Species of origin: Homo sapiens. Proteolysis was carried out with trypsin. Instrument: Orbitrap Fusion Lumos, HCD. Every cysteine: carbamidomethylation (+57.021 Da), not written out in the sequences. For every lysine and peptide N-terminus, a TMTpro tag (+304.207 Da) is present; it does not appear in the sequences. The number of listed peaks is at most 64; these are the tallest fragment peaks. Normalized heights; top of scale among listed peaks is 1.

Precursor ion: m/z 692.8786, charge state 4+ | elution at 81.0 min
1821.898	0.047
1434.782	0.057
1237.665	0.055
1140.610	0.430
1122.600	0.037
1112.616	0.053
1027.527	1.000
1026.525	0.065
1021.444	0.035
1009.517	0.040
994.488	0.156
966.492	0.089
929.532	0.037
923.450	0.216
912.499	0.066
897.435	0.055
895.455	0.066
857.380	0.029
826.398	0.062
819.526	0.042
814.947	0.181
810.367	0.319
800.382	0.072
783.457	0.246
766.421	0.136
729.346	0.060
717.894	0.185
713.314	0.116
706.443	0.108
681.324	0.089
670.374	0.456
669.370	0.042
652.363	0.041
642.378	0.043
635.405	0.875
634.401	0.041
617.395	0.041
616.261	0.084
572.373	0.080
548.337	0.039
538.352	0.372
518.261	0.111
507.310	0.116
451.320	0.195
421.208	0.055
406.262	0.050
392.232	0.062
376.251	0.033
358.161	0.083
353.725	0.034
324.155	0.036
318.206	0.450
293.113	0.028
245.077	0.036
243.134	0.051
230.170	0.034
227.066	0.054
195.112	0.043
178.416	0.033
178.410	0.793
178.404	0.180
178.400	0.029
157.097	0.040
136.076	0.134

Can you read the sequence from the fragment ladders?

The neutral mass of the precursor (m/z 692.8786, 4+) is 2767.485 Da.

y ladder, starting at 19.018 for water plus a proton, read from the C-terminus:
y1 451.320: +432.302 = K(+304.21)
y2 538.352: +87.032 = S
y3 635.405: +97.053 = P
y4 706.443: +71.038 = A
y5 819.526: +113.083 = L/I
y 1434.782: +615.256 = a gap that this step does not resolve
Step from the final y ion to the whole peptide (MH+): 1333.71 = a gap that this step does not resolve

In the b series, reading runs from the N-terminus and begins at a proton (1.007):
b1 406.262: +405.255 = T with the terminal +304.21
b2 507.310: +101.048 = T
b3 670.374: +163.064 = Y
b4 783.457: +113.083 = L/I
b5 912.499: +129.042 = E
b6 1027.527: +115.028 = D
b7 1140.610: +113.083 = L/I
b8 1237.665: +97.055 = P

Given the precursor mass, the b ion at 1237.665 and the y ion at 1434.782 break bonds that are 97.05 apart: P

So far the sequence reads TTYLEDLPP(615.256 Da)LAPSK, with masses in place of the unread parts. L is written for L/I.

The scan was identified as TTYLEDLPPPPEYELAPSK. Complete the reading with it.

615.256: PPEYE, 615.254 by calculation
Total: 2767.482 Da calculated, 2767.485 Da from the precursor.

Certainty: very strong
Annotated peaks: 136.076 imm(Y), 195.112 internal PP, 227.066 internal ED-H2O, 243.134 internal LE, 245.077 internal ED, 293.113 internal EY, 318.206 y3(2+), 324.155 internal PPE, 353.725 y4(2+), 358.161 internal LED, 406.262 b1, 421.208 internal PPPE, 451.320 y1, 507.310 b2, 518.261 internal PPPPE, 538.352 y2, 616.261 internal PPEYE, 617.395 y3-H2O, 635.405 y3, 642.378 a3, 652.363 b3-H2O, 669.370 y9(2+), 670.374 b3, 681.324 internal PPPPEY, 706.443 y4, 713.314 internal PPPEYE, 717.894 y10(2+), 729.346 internal PPEYEL, 766.421 y11(2+), 783.457 b4, 814.947 y12(2+), 819.526 y5, 912.499 b5, 1009.517 b6-H2O, 1027.527 b6, 1112.616 a7, 1122.600 b7-H2O, 1140.610 b7, 1237.665 b8, 1434.782 y10